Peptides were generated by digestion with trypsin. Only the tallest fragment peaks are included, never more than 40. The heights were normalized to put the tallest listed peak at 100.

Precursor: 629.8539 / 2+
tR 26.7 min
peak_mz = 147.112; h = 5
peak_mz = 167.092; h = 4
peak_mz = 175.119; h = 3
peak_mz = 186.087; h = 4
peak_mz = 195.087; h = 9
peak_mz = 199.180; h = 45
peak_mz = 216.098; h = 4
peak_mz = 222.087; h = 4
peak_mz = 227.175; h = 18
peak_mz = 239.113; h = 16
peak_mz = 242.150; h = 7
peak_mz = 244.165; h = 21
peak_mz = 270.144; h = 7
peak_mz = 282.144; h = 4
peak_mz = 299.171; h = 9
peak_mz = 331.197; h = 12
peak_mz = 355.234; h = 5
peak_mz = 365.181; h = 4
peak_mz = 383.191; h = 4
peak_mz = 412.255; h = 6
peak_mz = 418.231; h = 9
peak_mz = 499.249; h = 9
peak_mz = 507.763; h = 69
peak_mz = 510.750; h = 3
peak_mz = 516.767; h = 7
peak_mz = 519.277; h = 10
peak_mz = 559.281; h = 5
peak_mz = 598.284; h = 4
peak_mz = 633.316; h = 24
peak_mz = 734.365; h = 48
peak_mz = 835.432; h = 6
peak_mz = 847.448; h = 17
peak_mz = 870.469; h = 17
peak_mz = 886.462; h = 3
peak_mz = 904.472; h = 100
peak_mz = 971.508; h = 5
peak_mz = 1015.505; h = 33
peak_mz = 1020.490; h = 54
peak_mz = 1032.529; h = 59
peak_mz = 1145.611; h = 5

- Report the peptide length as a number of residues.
  Residues: 12.

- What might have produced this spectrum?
  LLQGLTNTSSPK
Reliability: firm
Not ruled out: n/a

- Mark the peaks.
  y1 at 147.11 | int. QG at 186.09 | a2 at 199.18 | int. TN at 216.10 | b2 at 227.18 | int. LQ at 242.15 | y2 at 244.17 | int. LQG at 299.17 | y3 at 331.20 | b3 at 355.23 | b4 at 412.26 | y4 at 418.23 | y10-H2O^2+ at 507.76 | y10^2+ at 516.77 | y5 at 519.28 | y6 at 633.32 | y7 at 734.37 | y8 at 847.45 | y9-H2O at 886.46 | y9 at 904.47 | y10-NH3 at 1015.51 | y10 at 1032.53 | y11 at 1145.61

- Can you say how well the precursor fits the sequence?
  Since the calculated m/z is 629.8537, the error works out to +0.3 ppm.

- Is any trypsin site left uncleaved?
  The peptide contains none.